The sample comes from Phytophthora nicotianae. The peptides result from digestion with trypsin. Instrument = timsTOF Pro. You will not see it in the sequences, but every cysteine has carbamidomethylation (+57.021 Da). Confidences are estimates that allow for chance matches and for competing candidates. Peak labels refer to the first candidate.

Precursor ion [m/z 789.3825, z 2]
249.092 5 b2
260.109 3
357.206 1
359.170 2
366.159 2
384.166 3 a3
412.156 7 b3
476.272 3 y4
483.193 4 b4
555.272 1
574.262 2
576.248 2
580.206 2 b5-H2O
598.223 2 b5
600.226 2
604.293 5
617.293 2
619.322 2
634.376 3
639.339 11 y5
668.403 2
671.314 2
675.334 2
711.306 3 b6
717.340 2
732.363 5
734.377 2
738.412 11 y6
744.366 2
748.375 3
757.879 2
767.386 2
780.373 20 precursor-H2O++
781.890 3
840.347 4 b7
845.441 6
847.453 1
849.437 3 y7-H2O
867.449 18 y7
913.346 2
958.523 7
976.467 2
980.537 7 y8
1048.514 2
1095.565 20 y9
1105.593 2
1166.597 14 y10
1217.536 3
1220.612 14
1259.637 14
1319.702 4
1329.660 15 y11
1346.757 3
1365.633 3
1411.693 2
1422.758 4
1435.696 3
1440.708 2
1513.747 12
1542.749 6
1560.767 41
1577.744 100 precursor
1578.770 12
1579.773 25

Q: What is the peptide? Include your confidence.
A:
- M[Oxidation]TYADLQ[Deamidated]VYDLTK	0.99

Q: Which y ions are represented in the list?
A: y4, y5, y6, y7, y8, y9, y10 and y11.

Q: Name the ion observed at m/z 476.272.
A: Peak at m/z 476.272, assigned y4: the last 4 residues (DLTK), charge 1+.